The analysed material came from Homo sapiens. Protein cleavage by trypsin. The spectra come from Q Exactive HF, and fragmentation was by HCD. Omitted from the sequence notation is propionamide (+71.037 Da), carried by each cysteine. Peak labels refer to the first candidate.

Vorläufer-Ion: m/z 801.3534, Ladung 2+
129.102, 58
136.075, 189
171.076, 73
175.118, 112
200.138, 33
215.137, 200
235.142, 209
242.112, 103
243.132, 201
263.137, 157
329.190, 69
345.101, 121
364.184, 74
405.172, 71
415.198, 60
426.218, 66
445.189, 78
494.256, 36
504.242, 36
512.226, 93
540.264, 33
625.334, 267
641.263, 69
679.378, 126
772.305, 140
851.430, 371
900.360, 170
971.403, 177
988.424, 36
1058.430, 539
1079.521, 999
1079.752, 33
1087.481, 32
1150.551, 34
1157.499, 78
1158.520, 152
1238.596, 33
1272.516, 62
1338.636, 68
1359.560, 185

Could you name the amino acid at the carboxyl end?
Arginine, i.e. R.

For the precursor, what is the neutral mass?
1600.692 Da, from (m/z − 1.00728) × 2.

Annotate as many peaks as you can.
136.08 is imm Y | 175.12 is y1 | 215.14 is a2 | 243.13 is b2 | 445.19 is b4 | 512.23 is y3 | 641.26 is y4 | 772.31 is y5 | 900.36 is y6 | 971.40 is y7 | 1058.43 is y8 | 1157.50 is y9 | 1272.52 is y10 | 1359.56 is y11

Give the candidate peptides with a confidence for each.
* LESDVSAQMEYCR | confident, 99%
Probable second peptide in the scan: YVTSAPMPEPQAPGR, 2+, precursor 800.89. Ions: 263.14 is b2 | 329.19 is y3 | 364.18 is b3 | 625.33 is y6 | 851.43 is y8 | 1079.52 is y10 | 1150.55 is y11 | 1338.64 is y13